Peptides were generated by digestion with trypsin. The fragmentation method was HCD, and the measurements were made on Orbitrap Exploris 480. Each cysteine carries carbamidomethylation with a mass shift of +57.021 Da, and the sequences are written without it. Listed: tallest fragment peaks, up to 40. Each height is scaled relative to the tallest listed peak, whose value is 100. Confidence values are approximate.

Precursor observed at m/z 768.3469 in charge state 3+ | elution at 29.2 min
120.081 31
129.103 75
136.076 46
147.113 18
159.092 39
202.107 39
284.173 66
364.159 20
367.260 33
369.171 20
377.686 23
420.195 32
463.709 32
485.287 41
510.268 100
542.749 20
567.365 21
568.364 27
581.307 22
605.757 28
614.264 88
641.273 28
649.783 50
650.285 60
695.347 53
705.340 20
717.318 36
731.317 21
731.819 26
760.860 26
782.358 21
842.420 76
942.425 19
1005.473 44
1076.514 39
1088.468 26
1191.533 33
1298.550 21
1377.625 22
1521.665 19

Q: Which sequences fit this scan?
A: KGSGEWHGSWDAYFNAPEHK (high, 99%)

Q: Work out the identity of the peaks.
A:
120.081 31 imm(F)
129.103 75 y1-H2O
136.076 46 imm(Y)
147.113 18 y1
159.092 39 imm(W)
202.107 39 n/a
284.173 66 y2
364.159 20 int PEH
367.260 33 n/a
369.171 20 n/a
377.686 23 n/a
420.195 32 b8++
463.709 32 b9++
485.287 41 n/a
510.268 100 y4
542.749 20 n/a
567.365 21 n/a
568.364 27 n/a
581.307 22 y5
605.757 28 b11-NH3++
614.264 88 b11++
641.273 28 b12-NH3++
649.783 50 b12++
650.285 60 b12++ isotope
695.347 53 y6
705.340 20 n/a
717.318 36 n/a
731.317 21 b13++
731.819 26 b13++ isotope
760.860 26 n/a
782.358 21 b7
842.420 76 y7
942.425 19 n/a
1005.473 44 y8
1076.514 39 y9
1088.468 26 n/a
1191.533 33 y10
1298.550 21 b12
1377.625 22 y11
1521.665 19 y13

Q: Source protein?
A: Ferrienterobactin receptor (fepA, P05825, Escherichia coli), residues 170 to 189.

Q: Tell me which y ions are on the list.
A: y1, y2, y4, y5, y6, y7, y8, y9, y10, y11 and y13.

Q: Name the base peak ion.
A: It is y4 at m/z 510.268: the last 4 residues (PEHK), charge 1+.